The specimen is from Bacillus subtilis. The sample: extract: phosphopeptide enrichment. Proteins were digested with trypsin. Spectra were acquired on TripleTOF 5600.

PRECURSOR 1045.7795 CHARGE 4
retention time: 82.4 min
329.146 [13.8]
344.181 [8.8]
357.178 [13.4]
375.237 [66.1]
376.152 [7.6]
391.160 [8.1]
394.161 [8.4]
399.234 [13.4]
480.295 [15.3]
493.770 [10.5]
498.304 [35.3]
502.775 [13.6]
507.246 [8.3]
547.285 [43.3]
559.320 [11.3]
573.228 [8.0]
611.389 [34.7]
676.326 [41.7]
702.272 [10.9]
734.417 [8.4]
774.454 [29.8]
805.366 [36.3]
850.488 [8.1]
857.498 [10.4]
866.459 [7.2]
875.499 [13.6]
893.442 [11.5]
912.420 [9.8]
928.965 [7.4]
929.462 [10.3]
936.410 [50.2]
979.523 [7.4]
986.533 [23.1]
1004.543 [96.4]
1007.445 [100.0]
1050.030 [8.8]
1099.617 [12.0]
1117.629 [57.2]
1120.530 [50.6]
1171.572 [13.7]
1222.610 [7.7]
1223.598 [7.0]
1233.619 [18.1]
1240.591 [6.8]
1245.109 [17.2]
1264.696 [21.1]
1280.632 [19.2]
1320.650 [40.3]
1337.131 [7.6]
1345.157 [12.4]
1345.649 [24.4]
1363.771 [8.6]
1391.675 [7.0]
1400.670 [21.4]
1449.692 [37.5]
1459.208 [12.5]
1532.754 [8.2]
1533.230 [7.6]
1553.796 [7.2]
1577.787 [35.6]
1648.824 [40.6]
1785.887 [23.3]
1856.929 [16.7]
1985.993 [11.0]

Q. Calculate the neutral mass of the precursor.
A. That works out to 4179.089 Da: (m/z − 1.00728) × 4.

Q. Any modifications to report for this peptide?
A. The answer is no.

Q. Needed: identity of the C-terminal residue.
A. Arginine (R).

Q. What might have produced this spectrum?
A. AAQKVLYTEIFVQEAFNEIEAHAKESLIAMEEGDSLR
Conf.: confident
Other contenders: none close

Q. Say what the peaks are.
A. 375.237 (y(3)+ +SLR); 547.285 (y(5)+ +GD); 676.326 (y(6)+ +E); 805.366 (y(7)+ +E); 936.410 (y(8)+ +M); 1007.445 (y(9)+ +A); 1120.530 (y(10)+ +I); 1233.619 (y(11)+ +L); 1320.650 (y(12)+ +S); 1449.692 (y(13)+ +E); 1577.787 (y(14)+ +K); 1648.824 (y(15)+ +A); 1785.887 (y(16)+ +H); 893.442 (y(16)++); 1856.929 (y(17)+ +A); 928.965 (y(17)++); 1050.030 (y(19)++ +IE); 1171.572 (y(21)++ +NE); 1245.109 (y(22)++ +F); 1280.632 (y(23)++ +A); 1345.157 (y(24)++ +E); 399.234 (b(4)+); 498.304 (b(5)+ +V); 611.389 (b(6)+ +L); 774.454 (b(7)+ +Y); 875.499 (b(8)+ +T); 1004.543 (b(9)+ +E); 502.775 (b(9)++); 1117.629 (b(10)+ +I); 559.320 (b(10)++); 1264.696 (b(11)+ +F); 1363.771 (b(12)+ +V); 1400.670 (y(25)-NH3++); 480.295 (b(5)-H2O+); 857.498 (b(8)-H2O+); 986.533 (b(9)-H2O+); 493.770 (b(9)-H2O++); 1099.617 (b(10)-H2O+); 329.146 (int QEA); 344.181 (int TEI); 357.178 (int VQE); 376.152 (int YTE-H2O); 391.160 (int FNE); 394.161 (int YTE); 507.246 (int LYTE); 929.462 (y(17)++ isotope); 1345.649 (y(24)++ isotope)